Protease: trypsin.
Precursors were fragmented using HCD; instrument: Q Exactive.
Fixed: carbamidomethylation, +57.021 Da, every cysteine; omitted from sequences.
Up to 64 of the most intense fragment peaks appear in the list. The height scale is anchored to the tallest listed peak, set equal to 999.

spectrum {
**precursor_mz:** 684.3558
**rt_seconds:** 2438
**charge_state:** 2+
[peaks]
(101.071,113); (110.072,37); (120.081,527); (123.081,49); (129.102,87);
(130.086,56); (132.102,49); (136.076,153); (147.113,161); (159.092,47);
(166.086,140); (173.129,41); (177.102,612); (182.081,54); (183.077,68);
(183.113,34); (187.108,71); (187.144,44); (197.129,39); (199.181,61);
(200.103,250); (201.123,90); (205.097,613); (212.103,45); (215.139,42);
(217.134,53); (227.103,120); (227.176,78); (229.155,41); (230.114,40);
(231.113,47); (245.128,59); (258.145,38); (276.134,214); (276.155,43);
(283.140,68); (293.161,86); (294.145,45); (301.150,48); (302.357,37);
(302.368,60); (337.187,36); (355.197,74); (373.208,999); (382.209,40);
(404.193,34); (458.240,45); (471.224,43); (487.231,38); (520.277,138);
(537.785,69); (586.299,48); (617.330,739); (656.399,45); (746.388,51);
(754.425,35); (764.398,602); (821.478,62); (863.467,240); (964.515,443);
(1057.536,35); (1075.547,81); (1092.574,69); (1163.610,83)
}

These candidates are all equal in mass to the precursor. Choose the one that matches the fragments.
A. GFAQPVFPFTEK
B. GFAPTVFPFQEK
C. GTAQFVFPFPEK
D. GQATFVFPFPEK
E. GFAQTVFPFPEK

Option E.

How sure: confident, 99%
Ions assigned: 101.071 is imm. Q; 120.081 is imm. F; 129.102 is y1-H2O; 130.086 is y1-NH3; 147.113 is y1; 173.129 is internal TV-CO; 177.102 is a2; 183.113 is internal TV-H2O; 200.103 is internal AQ; 201.123 is internal TV; 205.097 is b2; 212.103 is internal QT-H2O; 217.134 is internal FP-CO; 227.103 is internal PE; 230.114 is internal QT; 245.128 is internal FP; 258.145 is y2-H2O; 276.134 is b3; 276.155 is y2; 283.140 is internal AQT-H2O; 301.150 is internal AQT; 355.197 is y3-H2O; 373.208 is y3; 404.193 is b4; 471.224 is internal PFPE; 487.231 is b5-H2O; 520.277 is y4; 537.785 is y9-H2O^2; 586.299 is b6-H2O; 617.330 is y5; 746.388 is y6-H2O; 764.398 is y6; 863.467 is y7; 964.515 is y8; 1075.547 is y9-NH3; 1092.574 is y9; 1163.610 is y10